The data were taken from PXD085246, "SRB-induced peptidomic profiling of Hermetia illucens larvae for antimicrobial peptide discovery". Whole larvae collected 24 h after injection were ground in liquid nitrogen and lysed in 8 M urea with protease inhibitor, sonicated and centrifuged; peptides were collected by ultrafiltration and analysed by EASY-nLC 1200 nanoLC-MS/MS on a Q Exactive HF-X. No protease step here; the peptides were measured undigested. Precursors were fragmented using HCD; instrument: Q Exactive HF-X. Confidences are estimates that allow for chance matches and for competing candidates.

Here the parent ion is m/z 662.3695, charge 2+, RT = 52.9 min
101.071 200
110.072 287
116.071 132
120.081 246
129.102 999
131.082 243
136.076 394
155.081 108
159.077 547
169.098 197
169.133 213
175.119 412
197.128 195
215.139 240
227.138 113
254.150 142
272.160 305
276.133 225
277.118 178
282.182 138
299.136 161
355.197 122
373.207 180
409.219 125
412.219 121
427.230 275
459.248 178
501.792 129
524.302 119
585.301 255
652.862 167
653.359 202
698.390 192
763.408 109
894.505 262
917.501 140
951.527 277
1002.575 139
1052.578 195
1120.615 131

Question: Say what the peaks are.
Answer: y4 at 427.23 | y6 at 585.30 | y7 at 698.39 | y9 at 894.51 | y10 at 951.53 | y11 at 1052.58 | b2 at 159.08 | b3 at 272.16 | b4 at 373.21 | y4-H2O at 409.22 | b3-H2O at 254.15 | b4-H2O at 355.20 | b5-H2O at 412.22 | a2 at 131.08 | p-H2O 2+ at 653.36 | internal GP at 155.08 | internal PV-CO at 169.13 | internal PV at 197.13 | internal LT at 215.14 | imm(H) at 110.07

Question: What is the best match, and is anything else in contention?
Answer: SALTGPVISAHSAL
Chance of being right: 0.99

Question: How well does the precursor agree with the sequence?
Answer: Calc. m/z 662.3670, error +3.8 ppm.

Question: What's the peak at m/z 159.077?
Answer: The identity of the m/z 159.077 peak is b2: the first 2 residues (SA), charge 1+.